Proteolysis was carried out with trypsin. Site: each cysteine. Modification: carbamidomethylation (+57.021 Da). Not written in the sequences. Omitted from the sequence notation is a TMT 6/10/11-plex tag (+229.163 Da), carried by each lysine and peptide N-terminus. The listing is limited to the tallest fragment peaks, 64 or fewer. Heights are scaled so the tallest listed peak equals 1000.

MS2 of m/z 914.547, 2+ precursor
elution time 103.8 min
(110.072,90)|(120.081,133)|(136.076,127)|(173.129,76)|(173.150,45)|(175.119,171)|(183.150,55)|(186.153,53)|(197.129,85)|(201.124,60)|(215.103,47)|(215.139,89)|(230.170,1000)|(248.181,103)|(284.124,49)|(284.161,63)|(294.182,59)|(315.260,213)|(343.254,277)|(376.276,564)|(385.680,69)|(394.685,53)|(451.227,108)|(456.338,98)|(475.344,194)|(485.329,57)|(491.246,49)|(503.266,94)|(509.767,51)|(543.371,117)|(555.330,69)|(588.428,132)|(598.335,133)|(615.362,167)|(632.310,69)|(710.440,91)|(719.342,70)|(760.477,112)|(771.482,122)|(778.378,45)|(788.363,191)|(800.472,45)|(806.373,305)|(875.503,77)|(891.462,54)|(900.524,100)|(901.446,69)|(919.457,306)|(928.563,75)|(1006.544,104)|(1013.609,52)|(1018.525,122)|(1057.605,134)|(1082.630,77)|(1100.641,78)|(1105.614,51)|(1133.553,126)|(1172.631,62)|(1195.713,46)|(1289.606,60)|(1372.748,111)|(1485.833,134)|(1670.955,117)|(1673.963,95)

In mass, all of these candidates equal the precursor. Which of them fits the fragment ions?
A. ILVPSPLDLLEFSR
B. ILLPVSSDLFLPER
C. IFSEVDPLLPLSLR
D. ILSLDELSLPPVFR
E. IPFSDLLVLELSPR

Answer: D
b and y ion matches: 5 for A, 5 for B, 3 for C, 14 for D and 3 for E.

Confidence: firm
Annotated peaks: 120.081 [Imm-F]; 175.119 [y(1)]; 230.170 [whole tag]; 294.182 [internal PPV]; 315.260 [a(1)]; 343.254 [b(1)]; 456.338 [b(2)]; 543.371 [b(3)]; 598.335 [y(5)-NH3]; 615.362 [y(5)]; 771.482 [b(5)]; 900.524 [b(6)]; 928.563 [y(8)]; 1013.609 [b(7)]; 1057.605 [y(9)]; 1082.630 [b(8)-H2O]; 1100.641 [b(8)]; 1172.631 [y(10)]; 1195.713 [b(9)-H2O]; 1372.748 [y(12)]; 1485.833 [y(13)]
Further peaks fit a co-eluting peptide: GTDESSIVDSSLTLVMDGDLVK, charge 3, m/z 913.83; its peaks: 376.276 [y(1)]; 475.344 [y(2)]; 503.266 [b(3)]; 588.428 [y(3)]; 632.310 [b(4)]; 719.342 [b(5)]; 760.477 [y(5)]; 806.373 [b(6)]; 875.503 [y(6)]; 919.457 [b(7)]; 1006.544 [y(7)]; 1018.525 [b(8)]; 1105.614 [y(8)]; 1133.553 [b(9)]